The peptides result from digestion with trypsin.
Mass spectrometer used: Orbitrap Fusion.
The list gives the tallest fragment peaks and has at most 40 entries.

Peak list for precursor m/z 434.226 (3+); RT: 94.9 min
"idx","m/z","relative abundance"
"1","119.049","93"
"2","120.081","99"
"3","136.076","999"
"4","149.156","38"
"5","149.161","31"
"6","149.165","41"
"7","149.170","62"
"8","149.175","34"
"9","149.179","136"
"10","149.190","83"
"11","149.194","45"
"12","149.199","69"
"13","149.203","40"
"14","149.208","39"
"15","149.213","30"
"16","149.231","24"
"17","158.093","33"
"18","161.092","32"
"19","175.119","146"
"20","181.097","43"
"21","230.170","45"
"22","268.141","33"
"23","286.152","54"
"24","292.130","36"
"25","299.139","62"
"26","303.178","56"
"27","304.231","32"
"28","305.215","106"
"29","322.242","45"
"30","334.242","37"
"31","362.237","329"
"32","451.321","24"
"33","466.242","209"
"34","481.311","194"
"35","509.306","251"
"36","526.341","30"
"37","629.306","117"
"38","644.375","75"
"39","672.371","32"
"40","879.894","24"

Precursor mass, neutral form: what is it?
Take the m/z, subtract 1.00728, multiply what remains by 3, and you get 1299.656 Da.

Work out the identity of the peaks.
120.08 is Imm-F; 136.08 is Imm-Y; 158.09 is y1-NH3; 175.12 is y1; 286.15 is y2-NH3; 292.13 is internal-YQ; 303.18 is y2; 305.22 is cleaved tag; 334.24 is a1; 362.24 is b1; 466.24 is y3; 481.31 is a2; 509.31 is b2; 629.31 is y4; 644.38 is a3; 672.37 is b3

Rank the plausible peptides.
1. (+304.21)-GFYYYQR (0.99)

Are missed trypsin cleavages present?
The peptide contains none.

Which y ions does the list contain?
y1, y2, y3 and y4.